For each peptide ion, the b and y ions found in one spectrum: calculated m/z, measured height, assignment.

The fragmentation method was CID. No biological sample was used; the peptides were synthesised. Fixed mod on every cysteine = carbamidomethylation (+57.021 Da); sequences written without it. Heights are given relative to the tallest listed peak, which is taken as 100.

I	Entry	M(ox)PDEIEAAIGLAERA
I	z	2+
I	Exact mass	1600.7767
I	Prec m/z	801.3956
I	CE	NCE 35
(616.341;100) "y6"
(756.872;70) "b14²⁺"
(1000.542;69) "y10"
(729.425;59) "y7"
(871.500;50) "y9"
(986.450;33) "b9"
(1113.626;30) "y11"
(446.236;27) "y4"
(873.366;26) "b8"
(1357.696;26) "y13"
(731.292;21) "b6"
(489.165;19) "b4"
(602.249;19) "b5"
(559.320;16) "y5"
(1242.669;14) "y12"
(1156.555;13) "b11"
(360.122;12) "b3"
(1043.471;9) "b10"
(375.199;8) "y3"
(727.878;8) "y14²⁺"
(245.095;5) "b2"
(1227.593;4) "b12"
(1356.635;4) "b13"
(246.156;3) "y2"
(365.216;2) "y7²⁺"
(557.317;2) "y11²⁺"
(400.735;1) "y8²⁺"

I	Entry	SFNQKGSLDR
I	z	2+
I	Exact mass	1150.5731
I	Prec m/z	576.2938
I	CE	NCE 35
(547.283;100) "y5"
(459.244;42) "y8²⁺"
(605.304;26) "b5"
(917.480;19) "y8"
(490.262;13) "y4"
(403.230;12) "y3"
(532.778;11) "y9²⁺"
(290.146;10) "y2"
(862.442;8) "b8"
(977.469;8) "b9"
(235.108;7) "b2"
(662.326;6) "b6"
(175.119;5) "y1"
(749.358;4) "b7"
(349.151;2) "b3"
(803.437;2) "y7"
(431.725;1) "b8²⁺"

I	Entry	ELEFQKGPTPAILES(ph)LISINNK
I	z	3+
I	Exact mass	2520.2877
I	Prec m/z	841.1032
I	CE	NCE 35
(575.315;100) "y5"
(777.414;59) "b14²⁺"
(746.395;53) "y13²⁺"
(375.199;40) "y3"
(688.399;33) "y6"
(1074.055;28) "b19²⁺"
(1140.088;28) "y20²⁺"
(796.918;24) "y14²⁺"
(973.997;22) "b17²⁺"
(488.283;20) "y4"
(775.398;20) "b6"
(968.481;20) "y8"
(656.351;19) "b12²⁺"
(1030.520;18) "b9"
(1131.077;14) "b20²⁺"
(712.893;13) "b13²⁺"
(801.483;13) "y7"
(1017.513;13) "b18²⁺"
(832.420;12) "b7"
(917.455;11) "b16²⁺"
(1002.032;11) "y18²⁺"
(647.304;9) "b5"
(860.913;9) "b15²⁺"
(938.003;8) "y17²⁺"
(1097.524;8) "y9"
(599.809;7) "b11²⁺"
(605.808;7) "y10²⁺"
(873.956;7) "y16²⁺"
(1075.567;7) "y19²⁺"
(1210.608;7) "y10"
(243.134;5) "b2"
(662.350;5) "y11²⁺"
(845.445;4) "y15²⁺"
(929.473;4) "b8"
(1127.573;4) "b10"
(1196.630;4) "y21²⁺"
(1198.610;4) "b11"
(1311.694;4) "b12"
(261.156;3) "y2"
(519.245;3) "b4"
(549.266;3) "y9²⁺"
(1553.821;3) "b14"
(372.177;2) "b3"
(388.203;2) "b6²⁺"
(401.245;2) "y7²⁺"
(416.714;2) "b7²⁺"
(515.764;2) "b9²⁺"
(1323.692;2) "y11"
(1424.778;2) "b13"
(244.645;1) "y4²⁺"
(288.161;1) "y5²⁺"
(344.703;1) "y6²⁺"
(564.290;1) "b10²⁺"
(1188.098;1) "b21²⁺"
(1394.729;1) "y12"
(1491.782;1) "y13"
(1874.999;1) "y17"

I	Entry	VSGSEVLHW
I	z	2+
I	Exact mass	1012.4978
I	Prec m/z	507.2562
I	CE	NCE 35
(187.108;100) "b2"
(342.156;87) "y2"
(455.240;87) "y3"
(205.097;61) "y1"
(405.211;48) "b8²⁺"
(460.204;39) "b5"
(414.206;35) "y7²⁺"
(457.722;35) "y8²⁺"
(331.161;22) "b4"
(385.695;22) "y6²⁺"
(244.129;9) "b3"

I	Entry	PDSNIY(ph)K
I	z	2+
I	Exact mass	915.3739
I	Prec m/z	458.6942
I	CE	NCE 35
(704.302;100) "y5"
(819.328;53) "y6"
(390.142;38) "y2"
(213.087;29) "b2"
(414.162;20) "b4"
(770.276;20) "b6"
(410.168;17) "y6²⁺"
(503.227;16) "y3"
(617.269;14) "y4"
(527.246;11) "b5"
(300.119;9) "b3"
(147.113;6) "y1"
(352.654;5) "y5²⁺"

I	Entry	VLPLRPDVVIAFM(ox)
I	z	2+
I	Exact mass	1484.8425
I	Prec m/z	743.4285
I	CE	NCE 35
(637.352;100) "y11²⁺"
(1102.698;59) "b10"
(1173.735;41) "b11"
(660.906;31) "b12²⁺"
(989.614;30) "b9"
(313.122;26) "y2"
(384.159;25) "y3"
(587.371;25) "b11²⁺"
(890.546;20) "b8"
(497.243;17) "y4"
(1320.804;17) "b12"
(579.398;16) "b5"
(907.459;14) "y8"
(551.853;9) "b10²⁺"
(596.311;9) "y5"
(1273.697;9) "y11"
(693.894;4) "y12²⁺"
(695.380;4) "y6"
(1063.560;4) "y9"
(791.477;3) "b7"
(445.777;1) "b8²⁺"
(676.450;1) "b6"

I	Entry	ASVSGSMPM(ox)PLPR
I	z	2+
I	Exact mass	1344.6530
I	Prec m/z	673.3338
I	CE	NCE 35
(726.397;100) "y6"
(620.271;21) "b7"
(482.309;18) "y4"
(594.299;15) "y11²⁺"
(1001.491;15) "y9"
(544.765;12) "y10²⁺"
(857.437;12) "y7"
(864.359;12) "b9"
(944.469;12) "y8"
(1074.496;12) "b11"
(272.172;9) "y2"
(629.344;9) "y5"
(1088.523;9) "y10"
(489.230;3) "b6"
(637.815;3) "y12²⁺"

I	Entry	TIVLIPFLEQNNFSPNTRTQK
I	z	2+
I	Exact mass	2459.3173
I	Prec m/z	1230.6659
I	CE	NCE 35
(1920.956;100) "y16"
(960.982;67) "y16²⁺"
(844.464;21) "y7"
(1017.524;14) "y17²⁺"
(1074.066;14) "y18²⁺"
(1123.600;14) "y19²⁺"
(931.496;13) "y8"
(1563.751;12) "y13"
(1434.708;11) "y12"
(427.292;8) "b4"
(1306.650;7) "y11"
(1078.564;6) "y9"
(1676.835;6) "y14"
(1192.607;5) "y10"
(540.376;3) "b5"
(1529.836;3) "b13"
(1823.903;3) "y15"
(633.368;2) "y5"
(897.581;2) "b8"
(1026.623;2) "b9"
(1616.868;2) "b14"
(532.320;1) "y4"
(717.858;1) "y12²⁺"
(782.379;1) "y13²⁺"
(784.497;1) "b7"
(838.921;1) "y14²⁺"
(1043.060;1) "b18²⁺"

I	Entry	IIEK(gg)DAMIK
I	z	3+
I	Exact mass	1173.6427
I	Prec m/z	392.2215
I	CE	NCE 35
(474.745;100) "y7²⁺"
(531.287;99) "y8²⁺"
(227.175;29) "b2"
(410.223;14) "y6²⁺"
(462.274;11) "y4"
(577.301;8) "y5"
(299.682;7) "b4²⁺"
(357.195;7) "b5²⁺"
(147.113;6) "y1"
(260.197;6) "y2"
(356.218;4) "b3"
(458.234;2) "b7²⁺"
(514.776;2) "b8²⁺"
(915.460;2) "b7"
(784.420;1) "b6"

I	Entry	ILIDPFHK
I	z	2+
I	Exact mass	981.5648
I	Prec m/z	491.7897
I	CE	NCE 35
(756.404;100) "y6"
(227.175;35) "b2"
(528.293;34) "y4"
(643.320;26) "y5"
(435.248;19) "y7²⁺"
(455.286;17) "b4"
(378.706;15) "y6²⁺"
(836.466;6) "b7"
(869.488;5) "y7"
(340.259;4) "b3"
(147.113;1) "y1"
(284.172;1) "y2"
(699.408;1) "b6"

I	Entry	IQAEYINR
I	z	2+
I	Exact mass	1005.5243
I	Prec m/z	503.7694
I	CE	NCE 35
(765.389;100) "y6"
(242.150;30) "b2"
(694.352;15) "y5"
(565.309;10) "y4"
(447.227;9) "y7²⁺"
(313.187;7) "b3"
(402.246;6) "y3"
(289.162;5) "y2"
(442.230;4) "b4"
(605.293;3) "b5"
(718.377;3) "b6"
(893.448;2) "y7"
(832.420;1) "b7"

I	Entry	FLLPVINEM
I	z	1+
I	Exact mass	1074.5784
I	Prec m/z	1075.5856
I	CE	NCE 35
(926.535;100) "b8"
(702.349;83) "y6"
(797.492;42) "b7"
(815.433;23) "y7"
(683.449;22) "b6"
(570.365;17) "b5"
(506.228;10) "y4"
(471.297;4) "b4"
(605.296;3) "y5"
(374.244;2) "b3"
(393.144;2) "y3"
(928.517;1) "y8"

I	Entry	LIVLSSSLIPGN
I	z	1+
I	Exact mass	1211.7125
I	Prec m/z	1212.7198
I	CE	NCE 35
(926.592;100) "b9"
(813.508;35) "b8"
(700.424;6) "b7"
(1080.666;2) "b11"